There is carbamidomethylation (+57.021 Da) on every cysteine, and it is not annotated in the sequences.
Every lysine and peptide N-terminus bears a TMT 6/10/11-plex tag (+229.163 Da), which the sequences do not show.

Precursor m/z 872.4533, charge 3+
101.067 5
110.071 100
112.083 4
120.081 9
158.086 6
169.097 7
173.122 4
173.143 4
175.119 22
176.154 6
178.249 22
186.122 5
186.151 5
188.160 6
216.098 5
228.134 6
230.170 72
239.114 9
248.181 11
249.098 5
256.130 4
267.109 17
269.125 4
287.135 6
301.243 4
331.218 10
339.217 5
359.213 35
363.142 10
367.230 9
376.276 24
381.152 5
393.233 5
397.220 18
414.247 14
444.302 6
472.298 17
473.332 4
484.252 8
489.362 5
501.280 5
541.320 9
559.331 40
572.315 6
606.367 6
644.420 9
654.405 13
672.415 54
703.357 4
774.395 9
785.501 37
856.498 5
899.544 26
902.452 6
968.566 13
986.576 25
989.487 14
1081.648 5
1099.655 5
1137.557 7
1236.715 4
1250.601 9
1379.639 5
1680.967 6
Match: EISLLNSIHENFSQAMASPAAR
Probability correct: 99%
Modified residues: only the fixed ones | Calculated mass: 2614.3376 Da | Source protein: Coiled-coil domain-containing protein 93 (CCDC93, Q567U6) | Protein positions: 535-556 | Precursor neutral mass: 2614.338 Da
Labelled peaks: {"y1": 175.119, "y4": 414.247, "y5": 501.280, "y6": 572.315, "y7": 703.357, "y8": 774.395, "y9": 902.452, "y10": 989.487, "y12": 1250.601, "y13": 1379.639, "b1": 359.213, "b2": 472.298, "b3": 559.331, "b4": 672.415, "b5": 785.501, "b6": 899.544, "b7": 986.576, "b8": 1099.655, "b9": 1236.715, "y4-NH3": 397.220, "y5-NH3": 484.252, "b3-H2O": 541.320, "b4-H2O": 654.405, "b7-H2O": 968.566, "b8-H2O": 1081.648, "a1": 331.218, "a2": 444.302, "a4": 644.420, "int PA": 169.097, "int SQ": 216.098, "int LN": 228.134, "int HE-CO": 239.114, "int HE-H2O": 249.098, "int ASP": 256.130, "int HE": 267.109, "int SQA-H2O": 269.125, "int SQA": 287.135, "int HEN-H2O": 363.142, "int HEN": 381.152, "immonium H": 110.071, "immonium F": 120.081, "tag ion": 230.170}

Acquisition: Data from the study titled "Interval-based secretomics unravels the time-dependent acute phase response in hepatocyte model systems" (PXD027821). Biological source: Homo sapiens. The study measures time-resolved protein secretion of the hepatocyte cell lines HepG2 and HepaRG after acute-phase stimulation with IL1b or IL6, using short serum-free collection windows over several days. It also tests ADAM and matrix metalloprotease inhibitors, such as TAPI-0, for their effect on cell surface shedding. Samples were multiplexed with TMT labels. Enzymatic digestion was performed using trypsin. Mass spectrometer used: Q Exactive.